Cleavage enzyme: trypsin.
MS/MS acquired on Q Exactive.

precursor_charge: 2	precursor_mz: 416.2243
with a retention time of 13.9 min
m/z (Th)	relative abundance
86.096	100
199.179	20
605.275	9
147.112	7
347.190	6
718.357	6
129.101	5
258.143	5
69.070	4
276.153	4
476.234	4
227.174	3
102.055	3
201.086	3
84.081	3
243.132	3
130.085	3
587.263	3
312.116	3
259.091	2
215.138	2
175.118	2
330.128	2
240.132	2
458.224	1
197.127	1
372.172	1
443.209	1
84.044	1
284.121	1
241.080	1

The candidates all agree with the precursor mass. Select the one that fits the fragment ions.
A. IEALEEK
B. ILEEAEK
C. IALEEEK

Option B: ILEEAEK.

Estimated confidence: fairly confident
Interpreted peaks:
ion	m/z
y1+	147.112
y2+	276.153
y3+	347.190
y4+	476.234
y5+	605.275
y6+	718.357
b2+	227.174
y1-H2O+	129.101
y1-NH3+	130.085
y2-H2O+	258.143
y4-H2O+	458.224
y5-H2O+	587.263
a2+	199.179
internal EA	201.086
internal LE-CO	215.138
internal EE-H2O	241.080
internal LE	243.132
internal EE	259.091
internal EEA-H2O	312.116
internal EEA	330.128
internal LEE	372.172
internal LEEA	443.209
imm. E-H2O	84.044
imm. K-NH3	84.081
imm. L/I	86.096
imm. E	102.055